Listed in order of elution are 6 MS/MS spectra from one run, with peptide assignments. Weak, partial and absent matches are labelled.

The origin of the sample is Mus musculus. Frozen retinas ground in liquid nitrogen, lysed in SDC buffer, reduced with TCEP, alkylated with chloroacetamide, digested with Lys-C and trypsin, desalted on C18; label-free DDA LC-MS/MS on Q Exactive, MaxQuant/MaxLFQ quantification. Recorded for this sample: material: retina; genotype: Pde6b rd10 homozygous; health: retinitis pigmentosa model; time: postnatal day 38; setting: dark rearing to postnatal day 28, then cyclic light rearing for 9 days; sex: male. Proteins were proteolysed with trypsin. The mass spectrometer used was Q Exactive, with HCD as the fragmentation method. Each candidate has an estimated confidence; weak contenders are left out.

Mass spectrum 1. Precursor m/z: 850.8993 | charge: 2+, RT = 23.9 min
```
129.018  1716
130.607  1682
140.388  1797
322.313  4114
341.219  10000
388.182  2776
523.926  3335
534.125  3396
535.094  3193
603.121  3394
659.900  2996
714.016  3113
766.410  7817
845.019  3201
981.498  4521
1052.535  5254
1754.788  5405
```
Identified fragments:
y3	341.22
b5	388.18
y7	766.41
y9	981.50
y10	1052.54
Possible peptides: {"ATSGAC[Carbamidomethyl]TASQPQEAPPK": "very likely"}

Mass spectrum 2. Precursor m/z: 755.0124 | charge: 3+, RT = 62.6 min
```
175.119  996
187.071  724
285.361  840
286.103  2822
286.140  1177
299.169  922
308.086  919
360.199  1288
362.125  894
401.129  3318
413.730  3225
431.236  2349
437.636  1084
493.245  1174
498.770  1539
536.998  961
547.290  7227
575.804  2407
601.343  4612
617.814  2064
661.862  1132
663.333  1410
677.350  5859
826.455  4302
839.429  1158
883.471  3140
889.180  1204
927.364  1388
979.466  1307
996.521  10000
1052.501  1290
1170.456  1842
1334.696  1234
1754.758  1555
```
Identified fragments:
y1	175.12
b2	187.07
int P[Oxidation]GD	286.10
int GLD	286.14
int QGL	299.17
y3	360.20
int P[Oxidation]GDD	401.13
y8^2	413.73
y4	431.24
y10^2	498.77
y11^2	547.29
y12^2	575.80
y6	601.34
y8	826.46
y9	883.47
y10	996.52
b13	1170.46
Possible peptides: {"GEP[Oxidation]GDDGPSGLDGPP[Oxidation]GPQGLAGQR": "long shot"}

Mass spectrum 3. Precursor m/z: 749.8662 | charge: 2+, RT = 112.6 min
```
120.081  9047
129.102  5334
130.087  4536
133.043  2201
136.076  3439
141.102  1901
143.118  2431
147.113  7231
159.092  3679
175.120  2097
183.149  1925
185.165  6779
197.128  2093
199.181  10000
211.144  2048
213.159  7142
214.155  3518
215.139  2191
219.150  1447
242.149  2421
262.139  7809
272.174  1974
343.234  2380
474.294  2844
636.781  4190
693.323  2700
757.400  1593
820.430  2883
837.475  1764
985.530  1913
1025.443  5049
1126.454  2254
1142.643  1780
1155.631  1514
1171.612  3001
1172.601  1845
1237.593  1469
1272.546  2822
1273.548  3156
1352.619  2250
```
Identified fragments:
y1-18	129.10
y1-17	130.09
immonium C(cam)	133.04
y1	147.11
int VL-28	185.17
a2	199.18
int VL	213.16
y2	262.14
y4	474.29
y10^2	636.78
y11^2	693.32
y7	837.48
b8	1025.44
b10	1237.59
y10	1272.55
y10 13C	1273.55
b11	1352.62
Possible peptides: {"LIC[Carbamidomethyl]C[Carbamidomethyl]DILDVLDK with a sodium ion in place of a proton (+21.982 Da); the site is not settled": "very likely"}

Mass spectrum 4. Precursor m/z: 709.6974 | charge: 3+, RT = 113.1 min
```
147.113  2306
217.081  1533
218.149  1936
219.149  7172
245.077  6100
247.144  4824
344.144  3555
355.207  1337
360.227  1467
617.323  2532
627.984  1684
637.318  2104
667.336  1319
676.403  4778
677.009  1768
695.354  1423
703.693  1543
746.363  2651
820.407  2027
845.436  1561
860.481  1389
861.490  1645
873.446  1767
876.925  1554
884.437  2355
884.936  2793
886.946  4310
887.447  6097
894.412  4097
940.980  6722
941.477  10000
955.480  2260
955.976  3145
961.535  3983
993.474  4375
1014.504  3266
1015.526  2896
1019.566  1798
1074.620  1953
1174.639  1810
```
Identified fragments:
y1	147.11
y2	218.15
a2	219.15
b2	247.14
y3	355.21
b3	360.23
precursor-18^3	703.69
y15^2	884.44
y15^2 13C	884.94
b15^2	886.95
b15^2 13C	887.45
y16^2	940.98
y16^2 13C	941.48
b16^2	955.48
b16^2 13C	955.98
y17^2	1014.50
Possible peptides: {"VFLENVIRDAVTYTEHAK with a sodium ion in place of a proton (+21.982 Da); the site is not settled": "toss-up"}

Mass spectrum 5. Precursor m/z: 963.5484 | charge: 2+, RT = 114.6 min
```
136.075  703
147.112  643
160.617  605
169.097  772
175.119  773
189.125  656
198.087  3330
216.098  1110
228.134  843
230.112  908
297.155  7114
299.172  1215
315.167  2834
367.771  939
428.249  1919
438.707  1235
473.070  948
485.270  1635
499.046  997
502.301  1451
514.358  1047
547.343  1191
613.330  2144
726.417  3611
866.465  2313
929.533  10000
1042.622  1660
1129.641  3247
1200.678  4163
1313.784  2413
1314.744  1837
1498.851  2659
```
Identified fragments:
y1	147.11
b2-18	198.09
b2	216.10
b3-18	297.16
int LGQ	299.17
b3	315.17
b4	428.25
b5	485.27
y5	547.34
b6	613.33
b7	726.42
b9-18	866.47
y9	929.53
y10	1042.62
y11	1129.64
y12	1200.68
y13	1313.78
y15	1498.85
Possible peptides: {"[Carbamidomethyl]-ASVLGQLASLPGLDLSSLK": "likely"}

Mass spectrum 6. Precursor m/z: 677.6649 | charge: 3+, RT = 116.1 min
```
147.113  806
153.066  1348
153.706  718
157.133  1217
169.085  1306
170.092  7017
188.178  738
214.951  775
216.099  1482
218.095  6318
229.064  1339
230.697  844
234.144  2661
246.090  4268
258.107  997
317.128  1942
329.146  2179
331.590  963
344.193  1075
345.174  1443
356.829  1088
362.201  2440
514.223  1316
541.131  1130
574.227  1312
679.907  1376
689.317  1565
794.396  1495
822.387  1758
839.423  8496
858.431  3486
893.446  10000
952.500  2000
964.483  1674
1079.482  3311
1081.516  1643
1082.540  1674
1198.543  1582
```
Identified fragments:
y1	147.11
int SQ	216.10
a2	218.10
b2-17	229.06
y2	234.14
b2	246.09
int QE	258.11
b3	317.13
y3-18	344.19
y3-17	345.17
y3	362.20
b7	822.39
y7	839.42
y15^2	893.45
y8	952.50
b9	1079.48
Possible peptides: {"NMAEQIIQEIYSQVQSK with a sodium ion in place of a proton (+21.982 Da) (unlocalised)": "very likely"}